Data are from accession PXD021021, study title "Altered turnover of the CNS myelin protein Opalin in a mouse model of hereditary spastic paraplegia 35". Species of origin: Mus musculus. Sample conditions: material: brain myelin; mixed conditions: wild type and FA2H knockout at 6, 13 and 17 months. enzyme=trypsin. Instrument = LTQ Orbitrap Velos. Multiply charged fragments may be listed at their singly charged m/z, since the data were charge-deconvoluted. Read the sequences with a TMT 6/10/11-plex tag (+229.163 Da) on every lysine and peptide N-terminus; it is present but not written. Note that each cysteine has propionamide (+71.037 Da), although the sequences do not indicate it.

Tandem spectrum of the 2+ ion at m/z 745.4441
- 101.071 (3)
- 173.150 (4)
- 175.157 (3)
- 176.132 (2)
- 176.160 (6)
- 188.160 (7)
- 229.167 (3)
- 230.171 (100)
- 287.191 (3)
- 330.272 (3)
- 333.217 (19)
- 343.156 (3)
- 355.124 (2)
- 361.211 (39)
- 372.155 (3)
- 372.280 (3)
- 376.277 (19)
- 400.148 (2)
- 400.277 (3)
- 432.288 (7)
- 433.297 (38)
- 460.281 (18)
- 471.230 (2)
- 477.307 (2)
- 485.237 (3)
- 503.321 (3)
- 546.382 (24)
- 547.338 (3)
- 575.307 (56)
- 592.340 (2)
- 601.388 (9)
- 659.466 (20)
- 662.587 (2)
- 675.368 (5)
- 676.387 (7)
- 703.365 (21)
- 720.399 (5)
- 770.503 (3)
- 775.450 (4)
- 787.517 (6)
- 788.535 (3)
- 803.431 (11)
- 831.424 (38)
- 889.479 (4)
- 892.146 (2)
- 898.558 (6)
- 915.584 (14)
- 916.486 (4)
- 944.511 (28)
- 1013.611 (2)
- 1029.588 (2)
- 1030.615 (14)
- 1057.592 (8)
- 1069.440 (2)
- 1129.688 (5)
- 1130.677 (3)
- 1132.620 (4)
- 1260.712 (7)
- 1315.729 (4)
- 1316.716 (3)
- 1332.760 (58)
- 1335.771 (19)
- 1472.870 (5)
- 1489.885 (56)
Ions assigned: imm. Q = 101.07, whole tag = 230.17, a1 = 333.22, b1 = 361.21, int DQQ = 372.16, y1 = 376.28, a2 = 432.29, y2 = 433.30, b2 = 460.28, int DQQL = 485.24, y3 = 546.38, b3 = 575.31, y4 = 659.47, a4 = 675.37, b4 = 703.37, y5-NH3 = 770.50, a5 = 803.43, b5 = 831.42, y6-NH3 = 898.56, y6 = 915.58, b6 = 944.51, y7 = 1030.62, b7 = 1057.59, y8 = 1129.69, precursor = 1489.89
Peptide candidates: {"MVDQQLLGK": "firm, 99%"}
Modified residues: only the fixed ones | Formula: C60[13C]8H118N14[15N]2O18S | Calculated monoisotopic mass: 1488.8740 Da | Precursor mass error: -0.2 ppm | Matched intensity: 73% | Backbone bonds with an ion: 8 of 8 | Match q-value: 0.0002 | Protein's organism: Mus musculus | Observed mass: 1488.874 Da